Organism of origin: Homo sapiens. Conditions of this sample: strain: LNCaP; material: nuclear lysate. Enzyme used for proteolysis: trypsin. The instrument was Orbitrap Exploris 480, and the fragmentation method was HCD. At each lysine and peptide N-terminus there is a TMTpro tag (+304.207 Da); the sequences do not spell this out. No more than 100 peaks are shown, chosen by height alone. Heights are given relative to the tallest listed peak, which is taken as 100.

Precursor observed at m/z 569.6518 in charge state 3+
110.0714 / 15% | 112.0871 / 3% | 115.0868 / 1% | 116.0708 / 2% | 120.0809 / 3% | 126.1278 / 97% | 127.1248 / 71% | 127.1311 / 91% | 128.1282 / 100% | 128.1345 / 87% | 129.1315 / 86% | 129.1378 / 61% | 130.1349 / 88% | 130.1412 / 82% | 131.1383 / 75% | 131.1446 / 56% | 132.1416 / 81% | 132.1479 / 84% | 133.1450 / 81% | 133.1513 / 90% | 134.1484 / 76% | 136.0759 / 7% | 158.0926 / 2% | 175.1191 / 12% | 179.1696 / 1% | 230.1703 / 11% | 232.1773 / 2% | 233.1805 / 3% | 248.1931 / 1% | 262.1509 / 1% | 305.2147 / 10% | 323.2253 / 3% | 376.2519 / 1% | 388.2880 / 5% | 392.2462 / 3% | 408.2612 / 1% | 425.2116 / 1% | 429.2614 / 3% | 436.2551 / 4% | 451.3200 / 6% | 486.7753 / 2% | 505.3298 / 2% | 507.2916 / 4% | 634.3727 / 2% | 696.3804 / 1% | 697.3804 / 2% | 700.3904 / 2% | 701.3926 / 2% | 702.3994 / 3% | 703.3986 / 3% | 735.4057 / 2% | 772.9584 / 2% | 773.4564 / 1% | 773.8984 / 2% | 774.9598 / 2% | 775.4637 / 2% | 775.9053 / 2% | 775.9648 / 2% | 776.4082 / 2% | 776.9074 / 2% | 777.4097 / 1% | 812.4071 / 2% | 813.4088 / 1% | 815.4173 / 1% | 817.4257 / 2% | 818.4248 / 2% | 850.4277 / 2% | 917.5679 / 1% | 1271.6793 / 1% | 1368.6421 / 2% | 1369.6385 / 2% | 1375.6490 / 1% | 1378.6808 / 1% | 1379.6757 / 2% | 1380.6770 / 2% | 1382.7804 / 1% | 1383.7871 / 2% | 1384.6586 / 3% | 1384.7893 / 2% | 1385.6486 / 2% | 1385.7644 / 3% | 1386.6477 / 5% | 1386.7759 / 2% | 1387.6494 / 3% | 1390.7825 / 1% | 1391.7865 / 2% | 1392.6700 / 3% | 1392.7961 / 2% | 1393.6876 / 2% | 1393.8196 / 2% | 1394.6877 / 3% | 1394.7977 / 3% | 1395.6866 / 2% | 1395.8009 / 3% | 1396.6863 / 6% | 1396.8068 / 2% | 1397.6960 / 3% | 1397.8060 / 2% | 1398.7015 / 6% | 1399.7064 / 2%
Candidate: MAIDDKYSR 0.99
Modified residues: only the fixed ones | Error: +1.0 ppm | Intensity explained: 89% | Backbone bonds with an ion: 7 of 8 | Protein match: U4/U6.U5 tri-snRNP-associated protein 1 (SART1, O43290) | Protein positions: 679-687 | Species: Homo sapiens
Peak identities: 112.0871 = imm. R-NH3 | 126.1278 = tag reporter | 127.1248 = tag reporter | 127.1311 = tag reporter | 128.1282 = tag reporter | 128.1345 = tag reporter | 129.1315 = tag reporter | 129.1378 = tag reporter | 130.1349 = tag reporter | 130.1412 = tag reporter | 131.1383 = tag reporter | 131.1446 = tag reporter | 132.1416 = tag reporter | 132.1479 = tag reporter | 133.1450 = tag reporter | 133.1513 = tag reporter | 134.1484 = tag reporter | 136.0759 = imm. Y | 158.0926 = y1-NH3 | 175.1191 = y1 | 262.1509 = y2 | 305.2147 = tag ion | 408.2612 = a1 | 425.2116 = y3 | 429.2614 = y4²⁺ | 436.2551 = b1 | 486.7753 = y5²⁺ | 507.2916 = b2 | 735.4057 = b4 | 850.4277 = b5 | 1271.6793 = y8